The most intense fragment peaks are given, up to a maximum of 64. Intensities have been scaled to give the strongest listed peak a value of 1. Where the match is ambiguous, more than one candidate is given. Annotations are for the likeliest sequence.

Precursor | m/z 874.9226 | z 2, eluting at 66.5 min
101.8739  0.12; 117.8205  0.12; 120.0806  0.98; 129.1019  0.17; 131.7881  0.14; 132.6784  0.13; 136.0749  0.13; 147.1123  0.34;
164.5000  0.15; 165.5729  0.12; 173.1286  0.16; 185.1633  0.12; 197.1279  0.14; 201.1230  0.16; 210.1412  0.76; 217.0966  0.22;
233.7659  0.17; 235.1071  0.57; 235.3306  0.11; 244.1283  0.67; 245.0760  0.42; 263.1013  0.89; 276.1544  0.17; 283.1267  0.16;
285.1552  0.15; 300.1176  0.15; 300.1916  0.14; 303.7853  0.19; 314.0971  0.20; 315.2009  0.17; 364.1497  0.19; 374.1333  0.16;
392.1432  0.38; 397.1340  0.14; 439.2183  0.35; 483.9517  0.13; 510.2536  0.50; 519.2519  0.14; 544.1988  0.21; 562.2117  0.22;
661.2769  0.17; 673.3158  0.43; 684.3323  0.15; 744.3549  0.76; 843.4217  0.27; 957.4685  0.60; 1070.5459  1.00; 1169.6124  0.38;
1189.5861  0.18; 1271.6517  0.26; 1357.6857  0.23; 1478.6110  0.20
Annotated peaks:
120.0806 imm. F
129.1019 y1-18
136.0749 imm. Y
147.1123 y1
173.1286 internal TV-28
201.1230 internal TV
235.1071 a2
245.0760 internal DE
263.1013 b2
276.1544 y2
285.1552 internal NVA
364.1497 a3
374.1333 b3-18
392.1432 b3
439.2183 y3
510.2536 y4
562.2117 b5-18
661.2769 b6-18
673.3158 y5
744.3549 y6
843.4217 y7
957.4685 y8
1070.5459 y9
1169.6124 y10
1357.6857 y12
Shortlist: {"FDESTVLNVAYAYEK": 0.99}
Mods: none | Precursor error: +0.1 ppm | Intensity explained: 64% | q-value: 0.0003 | Precursor neutral mass: 1747.831 Da | Termini: one end was not made by the enzyme

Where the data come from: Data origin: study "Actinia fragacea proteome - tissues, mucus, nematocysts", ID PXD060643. The origin of the sample is Actinia fragacea. Conditions of this sample: extract: SDT buffer protein extract, trypsin digest. Digestion enzyme: trypsin. Fragment spectra were generated by HCD and measured on Q Exactive HF.